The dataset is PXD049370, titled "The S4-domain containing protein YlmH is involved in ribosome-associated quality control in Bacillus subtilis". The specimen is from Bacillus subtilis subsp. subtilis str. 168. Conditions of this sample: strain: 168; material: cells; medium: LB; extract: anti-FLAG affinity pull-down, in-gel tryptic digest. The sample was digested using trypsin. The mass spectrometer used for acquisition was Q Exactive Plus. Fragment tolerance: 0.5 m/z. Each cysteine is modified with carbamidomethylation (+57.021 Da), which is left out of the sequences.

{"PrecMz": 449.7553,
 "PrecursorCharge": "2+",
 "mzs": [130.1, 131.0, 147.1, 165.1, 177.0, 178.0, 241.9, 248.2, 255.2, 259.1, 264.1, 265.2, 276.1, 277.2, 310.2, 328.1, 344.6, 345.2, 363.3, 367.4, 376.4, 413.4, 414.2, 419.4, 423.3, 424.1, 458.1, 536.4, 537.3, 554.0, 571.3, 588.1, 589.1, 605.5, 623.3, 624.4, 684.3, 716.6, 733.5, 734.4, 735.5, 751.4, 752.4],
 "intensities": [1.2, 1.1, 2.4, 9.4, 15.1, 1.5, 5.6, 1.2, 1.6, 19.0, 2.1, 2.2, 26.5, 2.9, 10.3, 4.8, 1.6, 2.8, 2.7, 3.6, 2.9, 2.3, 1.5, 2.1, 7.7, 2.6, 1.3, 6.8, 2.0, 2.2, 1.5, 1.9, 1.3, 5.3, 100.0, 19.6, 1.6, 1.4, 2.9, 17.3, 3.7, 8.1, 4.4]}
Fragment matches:
m/z 147.1: y1
m/z 310.2: y2
m/z 423.3: y3
m/z 536.4: y4
m/z 623.3: y5
m/z 751.4: y6
m/z 376.4: y6²⁺
m/z 276.1: b2
m/z 363.3: b3
m/z 752.4: b6
m/z 605.5: y5-H2O
m/z 733.5: y6-H2O
m/z 259.1: b2-NH3
m/z 345.2: b3-H2O
m/z 571.3: b5-H2O
m/z 734.4: b6-H2O or y6-NH3
m/z 424.1: y3 13C
m/z 537.3: y4 13C
m/z 624.4: y5 13C
Interpretation: FQSLLYK (0.99)
PTMs: none | Chemical formula: C44H67N9O11 | Mass error: +0.0 ppm | Intensity explained: 77% | Cleavages seen: 6 of 6